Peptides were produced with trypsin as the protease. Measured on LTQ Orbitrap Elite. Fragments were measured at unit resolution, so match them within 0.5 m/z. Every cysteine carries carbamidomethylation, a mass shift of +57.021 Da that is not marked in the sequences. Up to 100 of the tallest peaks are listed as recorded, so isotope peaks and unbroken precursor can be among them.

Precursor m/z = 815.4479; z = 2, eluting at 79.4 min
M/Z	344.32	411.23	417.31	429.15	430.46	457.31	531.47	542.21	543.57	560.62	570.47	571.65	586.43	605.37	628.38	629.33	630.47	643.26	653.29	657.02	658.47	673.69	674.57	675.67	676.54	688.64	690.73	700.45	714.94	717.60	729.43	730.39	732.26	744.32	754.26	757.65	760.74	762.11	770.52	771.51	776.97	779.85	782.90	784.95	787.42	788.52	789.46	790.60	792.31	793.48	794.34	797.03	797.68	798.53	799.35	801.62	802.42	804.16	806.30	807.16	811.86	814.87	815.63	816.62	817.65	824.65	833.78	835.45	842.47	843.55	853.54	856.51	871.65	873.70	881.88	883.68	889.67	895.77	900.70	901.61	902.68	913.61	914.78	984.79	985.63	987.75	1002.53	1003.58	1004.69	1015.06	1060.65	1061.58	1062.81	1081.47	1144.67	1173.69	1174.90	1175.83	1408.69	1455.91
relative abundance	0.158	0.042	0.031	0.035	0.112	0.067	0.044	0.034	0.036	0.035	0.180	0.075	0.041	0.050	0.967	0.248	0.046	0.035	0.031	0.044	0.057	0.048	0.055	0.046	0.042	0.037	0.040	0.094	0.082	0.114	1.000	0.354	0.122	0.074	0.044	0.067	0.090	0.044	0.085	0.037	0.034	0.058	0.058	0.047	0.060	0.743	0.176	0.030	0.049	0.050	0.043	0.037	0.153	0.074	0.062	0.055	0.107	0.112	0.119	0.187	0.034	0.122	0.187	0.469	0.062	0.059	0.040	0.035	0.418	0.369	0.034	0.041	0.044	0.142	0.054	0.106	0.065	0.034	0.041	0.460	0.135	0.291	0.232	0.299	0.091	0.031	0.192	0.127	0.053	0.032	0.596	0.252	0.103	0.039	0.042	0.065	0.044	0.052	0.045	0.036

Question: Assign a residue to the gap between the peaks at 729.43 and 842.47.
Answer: The interval measures 113.04 and matches leucine or isoleucine (L/I), residue mass 113.08.

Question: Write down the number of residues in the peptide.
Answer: 15 residues in total.

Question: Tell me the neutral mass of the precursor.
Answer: The calculation (m/z − 1.00728) × 2 returns 1628.881 Da.

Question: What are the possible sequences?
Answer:
* IDDLIFAITPDAAVR	very high

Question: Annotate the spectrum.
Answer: 531.47 y5, 628.38 y6, 729.43 y7, 842.47 y8, 913.61 y9, 1060.65 y10, 1173.69 y11, 344.32 b3, 457.31 b4, 570.47 b5, 717.60 b6, 788.52 b7, 901.61 b8, 1002.53 b9, 1455.91 b14, 700.45 b6-NH3, 770.52 b7-H2O, 571.65 b5 isotope, 629.33 y6 isotope, 730.39 y7 isotope, 771.51 b7-H2O isotope, 789.46 b7 isotope, 902.68 b8 isotope, 1003.58 b9 isotope, 1061.58 y10 isotope

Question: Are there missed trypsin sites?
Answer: No, none.

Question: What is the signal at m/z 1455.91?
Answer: That's b14 at m/z 1455.91, in other words the first 14 residues (IDDLIFAITPDAAV), charge 1+.

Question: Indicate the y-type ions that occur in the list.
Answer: y5, y6, y7, y8, y9, y10 and y11.

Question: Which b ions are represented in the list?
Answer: b3, b4, b5, b6, b7, b8, b9 and b14.